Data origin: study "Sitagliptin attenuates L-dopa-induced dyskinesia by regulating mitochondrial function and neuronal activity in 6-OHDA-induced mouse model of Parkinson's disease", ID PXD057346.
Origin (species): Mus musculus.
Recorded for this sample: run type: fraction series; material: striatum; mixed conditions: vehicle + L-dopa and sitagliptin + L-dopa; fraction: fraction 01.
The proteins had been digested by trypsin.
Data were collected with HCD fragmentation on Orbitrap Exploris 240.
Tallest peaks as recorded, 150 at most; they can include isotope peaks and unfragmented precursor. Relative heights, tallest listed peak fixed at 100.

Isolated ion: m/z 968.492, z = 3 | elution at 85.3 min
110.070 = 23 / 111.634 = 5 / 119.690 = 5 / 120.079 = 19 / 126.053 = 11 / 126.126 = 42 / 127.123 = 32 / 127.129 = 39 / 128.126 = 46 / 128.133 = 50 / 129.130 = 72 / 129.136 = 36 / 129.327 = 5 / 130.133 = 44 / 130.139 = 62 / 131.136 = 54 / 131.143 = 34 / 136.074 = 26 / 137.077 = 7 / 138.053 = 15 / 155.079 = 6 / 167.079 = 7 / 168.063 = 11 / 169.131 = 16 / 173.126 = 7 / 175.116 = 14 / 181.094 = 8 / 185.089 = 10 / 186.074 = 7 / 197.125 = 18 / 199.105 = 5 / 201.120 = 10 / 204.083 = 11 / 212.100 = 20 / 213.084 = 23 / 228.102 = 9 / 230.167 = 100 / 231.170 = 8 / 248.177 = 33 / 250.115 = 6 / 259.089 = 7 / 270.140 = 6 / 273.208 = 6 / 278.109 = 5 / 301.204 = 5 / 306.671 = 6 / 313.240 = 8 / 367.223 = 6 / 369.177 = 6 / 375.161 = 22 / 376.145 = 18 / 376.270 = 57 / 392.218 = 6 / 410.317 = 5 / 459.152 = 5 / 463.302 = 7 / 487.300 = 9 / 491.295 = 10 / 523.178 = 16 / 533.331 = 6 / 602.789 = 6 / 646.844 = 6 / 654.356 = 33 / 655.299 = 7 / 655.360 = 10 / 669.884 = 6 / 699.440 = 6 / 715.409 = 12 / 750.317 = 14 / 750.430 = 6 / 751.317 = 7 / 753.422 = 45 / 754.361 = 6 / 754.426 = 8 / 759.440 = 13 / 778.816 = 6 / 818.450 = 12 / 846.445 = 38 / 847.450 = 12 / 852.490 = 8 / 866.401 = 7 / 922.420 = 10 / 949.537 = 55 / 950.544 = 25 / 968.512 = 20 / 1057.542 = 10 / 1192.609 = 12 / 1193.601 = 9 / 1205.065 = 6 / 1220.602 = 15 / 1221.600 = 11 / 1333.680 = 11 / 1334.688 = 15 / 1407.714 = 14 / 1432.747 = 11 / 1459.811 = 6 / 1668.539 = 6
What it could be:
1. MDLEK[+229.1629]PNYIVPDYM[+15.9949]PVVYDK[+229.1629] (prob. 95%)
Modifications: a TMT 6/10/11-plex tag on K5, oxidation on M14 and a TMT 6/10/11-plex tag on K20; Calculated mass: 2902.4902 Da; Share of listed intensity explained: 67%; From protein: Cytoplasmic dynein 1 heavy chain 1 (Dync1h1, Q9JHU4); Protein's organism: Mus musculus; Observed mass: 2902.454 Da
Explained peaks: 126.126 = tag reporter, 127.123 = tag reporter, 127.129 = tag reporter, 128.126 = tag reporter, 128.133 = tag reporter, 129.130 = tag reporter, 129.136 = tag reporter, 130.133 = tag reporter, 130.139 = tag reporter, 131.136 = tag reporter, 131.143 = tag reporter, 136.074 = imm Y, 137.077 = imm Y iso1, 230.167 = cleaved tag, 231.170 = cleaved tag iso1, 375.161 = int PNY, 376.145 = int PDY, 376.270 = y1, 491.295 = y2, 523.178 = int PDYM[+15.9949], 654.356 = y3, 655.360 = y3 iso1, 715.409 = int DLEK[+229.1629], 753.422 = y4, 754.426 = y4 iso1, 818.450 = a5, 846.445 = b5, 847.450 = b5 iso1, 852.490 = y5, 949.537 = y6, 950.544 = y6 iso1, 1057.542 = b7, 1192.609 = a8, 1220.602 = b8, 1221.600 = b8 iso1, 1333.680 = b9, 1334.688 = b9 iso1, 1407.714 = y10-CH4SO, 1432.747 = b10